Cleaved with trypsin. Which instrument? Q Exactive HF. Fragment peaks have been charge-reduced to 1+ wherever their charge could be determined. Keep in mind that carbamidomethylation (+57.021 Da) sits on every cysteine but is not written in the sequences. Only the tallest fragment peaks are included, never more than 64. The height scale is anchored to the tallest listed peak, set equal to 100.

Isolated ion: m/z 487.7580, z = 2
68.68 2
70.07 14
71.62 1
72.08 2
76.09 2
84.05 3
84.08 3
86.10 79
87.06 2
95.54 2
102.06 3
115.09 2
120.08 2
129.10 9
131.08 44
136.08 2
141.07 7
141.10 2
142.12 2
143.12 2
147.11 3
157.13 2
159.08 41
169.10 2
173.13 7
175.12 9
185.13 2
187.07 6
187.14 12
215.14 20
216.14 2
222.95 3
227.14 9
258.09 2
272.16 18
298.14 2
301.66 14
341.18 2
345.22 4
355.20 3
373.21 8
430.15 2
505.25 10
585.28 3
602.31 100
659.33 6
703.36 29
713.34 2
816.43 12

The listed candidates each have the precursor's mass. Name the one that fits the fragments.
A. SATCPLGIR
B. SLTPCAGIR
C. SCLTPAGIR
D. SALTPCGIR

Answer: D

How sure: 0.99
Marked peaks: 602.31 y5 | 86.10 L/I immonium | 131.08 a2 | 159.08 b2 | 703.36 y6 | 215.14 internal LT | 272.16 b3 | 301.66 y5++ | 70.07 P immonium | 816.43 y7 | 187.14 internal LT-CO | 505.25 y4 | 175.12 y1 | 373.21 b4 | 141.07 b2-H2O | 345.22 y3 | 585.28 y5-NH3 | 355.20 b4-H2O | 157.13 internal AL-CO | 185.13 internal AL | 258.09 internal PC